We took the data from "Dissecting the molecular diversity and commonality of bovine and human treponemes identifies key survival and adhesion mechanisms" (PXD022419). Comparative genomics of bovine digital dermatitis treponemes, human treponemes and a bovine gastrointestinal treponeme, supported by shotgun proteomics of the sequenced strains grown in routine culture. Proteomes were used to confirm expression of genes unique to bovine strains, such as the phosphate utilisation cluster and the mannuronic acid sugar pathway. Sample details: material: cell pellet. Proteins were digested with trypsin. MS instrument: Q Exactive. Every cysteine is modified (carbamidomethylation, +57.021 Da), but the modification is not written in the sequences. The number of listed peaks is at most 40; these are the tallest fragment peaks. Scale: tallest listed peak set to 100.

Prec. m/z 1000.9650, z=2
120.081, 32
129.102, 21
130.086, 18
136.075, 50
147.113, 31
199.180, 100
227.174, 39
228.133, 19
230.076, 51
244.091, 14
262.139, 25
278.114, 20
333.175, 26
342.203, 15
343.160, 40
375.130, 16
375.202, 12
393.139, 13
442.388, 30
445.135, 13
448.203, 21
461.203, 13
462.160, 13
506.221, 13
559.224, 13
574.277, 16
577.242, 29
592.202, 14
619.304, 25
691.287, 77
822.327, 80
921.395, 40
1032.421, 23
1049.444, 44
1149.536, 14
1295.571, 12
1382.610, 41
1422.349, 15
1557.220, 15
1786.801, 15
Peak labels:
147.113,y1
262.139,y2
333.175,y3
448.203,y4
577.242,y5
691.287,y6
822.327,y7
921.395,y8
461.203,y8^2+
1049.444,y9
1295.571,y11
1382.610,y12
227.174,b2
342.203,b3
619.304,b5
129.102,y1-H2O
130.086,y1-NH3
1032.421,y9-NH3
199.180,a2
228.133,internal-VQ
230.076,internal-DN
244.091,internal-NE
278.114,internal-NY
343.160,internal-LDN
375.130,internal-MNE
375.202,internal-FVQ
393.139,internal-DNY
506.221,internal-LDNY
120.081,imm(F)
136.075,imm(Y)
ID: ILDNYSFVQVMNEDADK, probability 99%
Modifications: none
Theoretical neutral mass: 1999.9197 Da
Mass error: -2.1 ppm
Matched intensity: 86%
Bond coverage: 13 of 16
Order not shown by the fragments: N4-Y5, F7-V8